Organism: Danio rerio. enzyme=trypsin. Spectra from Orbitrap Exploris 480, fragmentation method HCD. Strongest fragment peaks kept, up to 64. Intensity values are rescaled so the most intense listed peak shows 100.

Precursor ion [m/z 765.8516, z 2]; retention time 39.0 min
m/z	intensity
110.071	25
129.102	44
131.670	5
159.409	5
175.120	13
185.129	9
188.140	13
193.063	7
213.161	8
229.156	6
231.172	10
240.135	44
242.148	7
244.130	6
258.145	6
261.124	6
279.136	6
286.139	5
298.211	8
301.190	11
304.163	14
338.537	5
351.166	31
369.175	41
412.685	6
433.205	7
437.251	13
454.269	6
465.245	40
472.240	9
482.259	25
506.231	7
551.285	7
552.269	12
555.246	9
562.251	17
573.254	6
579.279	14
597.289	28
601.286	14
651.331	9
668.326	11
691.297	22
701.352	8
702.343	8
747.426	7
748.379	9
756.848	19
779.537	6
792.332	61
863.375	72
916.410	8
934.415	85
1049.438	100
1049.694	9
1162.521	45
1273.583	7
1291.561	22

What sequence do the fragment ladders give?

Charge 2+ and m/z 765.8516 put the neutral mass of the precursor at 1529.689 Da.

y ions read from the C-terminal end; the starting point is water plus a proton (19.018):
y1 175.120: +156.102 = R
y2 304.163: +129.043 = E
y3 433.205: +129.042 = E
y4 562.251: +129.046 = E
y5 691.297: +129.046 = E
y6 792.332: +101.035 = T
y7 863.375: +71.043 = A
y8 934.415: +71.040 = A
y9 1049.438: +115.023 = D
y10 1162.521: +113.083 = L/I
y11 1291.561: +129.040 = E
Subtract the last y ion from the whole peptide (MH+): 239.13 = a stretch of undetermined residues

b series | from N-terminus | start H+ (1.007):
b? 240.135: +239.128 = a stretch of undetermined residues
b? 369.175: +129.040 = E
b? 482.259: +113.084 = L/I
b? 597.289: +115.030 = D
b? 668.326: +71.037 = A

Reading, N- to C-terminus: [239.128]ELDAATEEEER (unresolved stretches are given as masses). I and L are not distinguished.

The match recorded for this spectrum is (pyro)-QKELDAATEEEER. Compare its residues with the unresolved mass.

239.128 = (pyro)-QK (calculated 239.127)
The peptide's calculated mass is 1529.685 Da.

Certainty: 0.99
What each peak is: 175.120 (y1 +R), 304.163 (y2 +E), 433.205 (y3 +E), 562.251 (y4 +E), 691.297 (y5 +E), 792.332 (y6 +T), 863.375 (y7 +A), 934.415 (y8 +A), 1049.438 (y9 +D), 1162.521 (y10 +L), 1291.561 (y11 +E), 240.135 (b2 +(pyro)-QK), 369.175 (b3 +E), 482.259 (b4 +L), 597.289 (b5 +D), 668.326 (b6 +A), 916.410 (y8-18), 573.254 (y10-17^2), 351.166 (b3-18), 579.279 (b5-18), 454.269 (a4), 756.848 (p-18^2), 244.130 (AAT internal), 258.145 (KE internal)